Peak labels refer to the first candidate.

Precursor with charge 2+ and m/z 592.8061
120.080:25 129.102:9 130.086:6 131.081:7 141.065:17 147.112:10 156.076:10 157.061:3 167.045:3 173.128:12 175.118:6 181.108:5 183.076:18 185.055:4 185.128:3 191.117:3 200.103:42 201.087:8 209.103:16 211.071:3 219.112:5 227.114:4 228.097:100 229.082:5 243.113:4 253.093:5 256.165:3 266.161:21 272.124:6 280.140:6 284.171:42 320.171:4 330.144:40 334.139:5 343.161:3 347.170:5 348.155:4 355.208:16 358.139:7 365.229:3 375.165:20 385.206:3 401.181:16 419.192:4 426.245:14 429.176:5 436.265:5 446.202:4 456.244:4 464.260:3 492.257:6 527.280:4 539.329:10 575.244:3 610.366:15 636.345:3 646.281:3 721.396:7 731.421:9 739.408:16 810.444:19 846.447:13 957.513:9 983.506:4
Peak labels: 120.080 is imm. F, 129.102 is y1-H2O+, 130.086 is y1-NH3+, 147.112 is y1+, 181.108 is int(AH-CO), 183.076 is int(AE-H2O), 185.128 is int(AL), 191.117 is int(FA-CO), 200.103 is a2+, 201.087 is int(AE), 209.103 is int(AH), 211.071 is b2-NH3+, 219.112 is int(FA), 228.097 is b2+, 256.165 is int(ALA), 266.161 is y2-H2O+, 272.124 is int(AEA), 280.140 is int(AAH), 284.171 is y2+, 330.144 is int(FAE-H2O), 347.170 is a3+, 348.155 is int(FAE), 355.208 is y3+, 358.139 is b3-NH3+, 375.165 is b3+, 385.206 is int(AEAL), 419.192 is int(FAEA), 426.245 is y4+, 429.176 is b4-NH3+, 446.202 is b4+, 527.280 is y10-H2O++, 539.329 is y5+, 575.244 is b5+, 610.366 is y6+, 646.281 is b6+, 721.396 is y7-H2O+, 739.408 is y7+, 810.444 is y8+, 957.513 is y9+
First choice: (+26)-SNFAEALAAHK
Match confidence: fair

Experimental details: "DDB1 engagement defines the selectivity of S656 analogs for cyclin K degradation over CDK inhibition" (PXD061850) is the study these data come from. The sample is from Homo sapiens. Digestion of the proteins employed trypsin. Spectra from Q Exactive HF, fragmentation method HCD.